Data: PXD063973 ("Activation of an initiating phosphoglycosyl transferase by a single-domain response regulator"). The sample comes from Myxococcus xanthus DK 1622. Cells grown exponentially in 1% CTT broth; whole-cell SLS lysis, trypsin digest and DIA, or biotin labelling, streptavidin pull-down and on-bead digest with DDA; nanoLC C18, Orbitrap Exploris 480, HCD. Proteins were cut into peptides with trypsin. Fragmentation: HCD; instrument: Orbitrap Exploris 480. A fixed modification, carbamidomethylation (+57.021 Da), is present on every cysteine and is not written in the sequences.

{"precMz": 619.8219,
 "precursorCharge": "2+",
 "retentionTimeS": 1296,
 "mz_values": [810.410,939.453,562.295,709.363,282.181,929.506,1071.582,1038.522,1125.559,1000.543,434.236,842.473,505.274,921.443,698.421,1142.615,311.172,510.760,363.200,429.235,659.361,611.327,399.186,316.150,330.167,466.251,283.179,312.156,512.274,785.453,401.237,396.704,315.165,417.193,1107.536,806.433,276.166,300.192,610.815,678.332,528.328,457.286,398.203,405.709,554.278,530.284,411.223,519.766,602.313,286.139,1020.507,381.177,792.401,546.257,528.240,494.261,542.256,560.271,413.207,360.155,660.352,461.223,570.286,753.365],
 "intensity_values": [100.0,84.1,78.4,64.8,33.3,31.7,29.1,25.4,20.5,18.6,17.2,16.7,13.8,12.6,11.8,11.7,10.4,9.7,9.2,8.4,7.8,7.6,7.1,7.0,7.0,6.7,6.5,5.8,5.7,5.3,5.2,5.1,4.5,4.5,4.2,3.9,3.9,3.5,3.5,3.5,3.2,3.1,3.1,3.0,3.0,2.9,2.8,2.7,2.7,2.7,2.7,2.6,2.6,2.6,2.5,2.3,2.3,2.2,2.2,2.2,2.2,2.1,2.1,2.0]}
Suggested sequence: LSVETFGAASTR
Estimated probability: 0.99
Molecular formula: C53H87N15O19
Monoisotopic mass: 1237.6303 Da
Matched intensity: 71%
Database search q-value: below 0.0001
Precursor neutral mass: 1237.629 Da
Order not fixed by the main ion series: T11-R12
Marked peaks:
276.166  y2
282.181  b3-18
300.192  b3
312.156  internal VET-18
316.150  internal SVE
330.167  internal VET
363.200  y3
396.704  y8-18^2
401.237  a4
405.709  y8^2
411.223  b4-18
429.235  b4
434.236  y4
461.223  y9-18^2
505.274  y5
510.760  y10-18^2
512.274  b5-18
519.766  y10^2
530.284  b5
554.278  y11-18^2
562.295  y6
610.815  prec-18^2
709.363  y7
792.401  y8-18
810.410  y8
921.443  y9-18
939.453  y9
1020.507  y10-18
1038.522  y10
1107.536  y11-18
1125.559  y11